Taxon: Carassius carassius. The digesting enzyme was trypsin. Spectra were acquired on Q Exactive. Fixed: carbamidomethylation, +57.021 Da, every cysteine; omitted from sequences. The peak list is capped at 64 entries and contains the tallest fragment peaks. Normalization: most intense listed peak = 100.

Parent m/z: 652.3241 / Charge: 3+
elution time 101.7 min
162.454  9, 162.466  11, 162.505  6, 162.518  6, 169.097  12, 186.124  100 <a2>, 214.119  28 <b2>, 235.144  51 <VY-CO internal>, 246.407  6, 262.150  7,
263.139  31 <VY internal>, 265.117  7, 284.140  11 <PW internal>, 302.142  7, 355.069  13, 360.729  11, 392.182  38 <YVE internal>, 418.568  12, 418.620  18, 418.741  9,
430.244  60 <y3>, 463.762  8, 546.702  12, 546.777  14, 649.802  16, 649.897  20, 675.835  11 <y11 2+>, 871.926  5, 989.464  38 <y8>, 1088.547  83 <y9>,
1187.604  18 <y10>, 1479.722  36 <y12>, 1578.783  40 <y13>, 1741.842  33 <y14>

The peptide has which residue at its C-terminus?
That is lysine (K).

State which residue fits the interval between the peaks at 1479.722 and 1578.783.
A gap of 99.061 fits valine (V), residue mass 99.068.

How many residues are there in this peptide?
The peptide is 16 residues long.

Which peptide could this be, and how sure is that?
#1 NVYVEYVVDNSKDPWK (very strong)

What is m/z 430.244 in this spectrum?
m/z 430.244 is identified as y3, representing the last 3 residues (PWK), charge 1+.

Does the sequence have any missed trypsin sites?
Uncut after K12; total 1.